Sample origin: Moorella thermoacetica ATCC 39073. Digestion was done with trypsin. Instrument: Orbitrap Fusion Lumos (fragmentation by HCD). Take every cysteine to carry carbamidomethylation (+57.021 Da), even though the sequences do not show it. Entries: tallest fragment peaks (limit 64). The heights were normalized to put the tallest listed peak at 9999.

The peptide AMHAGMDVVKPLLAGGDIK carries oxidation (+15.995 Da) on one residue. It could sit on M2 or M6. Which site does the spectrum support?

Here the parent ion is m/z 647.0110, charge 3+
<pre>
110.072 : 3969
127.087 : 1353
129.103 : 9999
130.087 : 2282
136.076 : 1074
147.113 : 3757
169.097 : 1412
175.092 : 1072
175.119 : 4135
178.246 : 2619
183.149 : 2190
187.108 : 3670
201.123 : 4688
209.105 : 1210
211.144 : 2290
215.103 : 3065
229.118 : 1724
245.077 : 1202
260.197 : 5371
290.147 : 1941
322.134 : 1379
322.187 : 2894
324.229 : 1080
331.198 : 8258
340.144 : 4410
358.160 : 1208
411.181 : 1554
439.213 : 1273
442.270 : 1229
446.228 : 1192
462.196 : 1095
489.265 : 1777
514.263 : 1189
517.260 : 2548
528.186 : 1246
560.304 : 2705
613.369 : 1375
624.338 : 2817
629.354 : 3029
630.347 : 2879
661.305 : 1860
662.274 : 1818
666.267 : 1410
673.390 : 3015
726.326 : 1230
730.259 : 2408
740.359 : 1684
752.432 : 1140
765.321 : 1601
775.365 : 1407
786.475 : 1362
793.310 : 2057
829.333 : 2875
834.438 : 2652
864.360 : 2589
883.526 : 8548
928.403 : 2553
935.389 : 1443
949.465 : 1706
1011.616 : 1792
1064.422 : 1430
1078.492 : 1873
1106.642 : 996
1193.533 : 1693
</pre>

There is a fit between b3 at 340.144 and b4 at 411.181 and M6, and none between b3 at 340.144 and b4 at 411.181 and M2. Assigned site M6: AMHAGM[Oxidation]DVVKPLLAGGDIK.

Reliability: 99%
Identified fragments:
* 110.072 = Imm-H
* 129.103 = y1-H2O
* 130.087 = y1-NH3
* 147.113 = y1
* 175.092 = a2
* 260.197 = y2
* 322.134 = b3-H2O
* 324.229 = internal PLL
* 340.144 = b3
* 411.181 = b4
* 442.270 = y9++
* 489.265 = y5
* 560.304 = y6
* 666.267 = b7-CH4SO
* 673.390 = y7
* 730.259 = b7
* 786.475 = y8
* 829.333 = b8
* 883.526 = y9
* 928.403 = b9
* 1011.616 = y10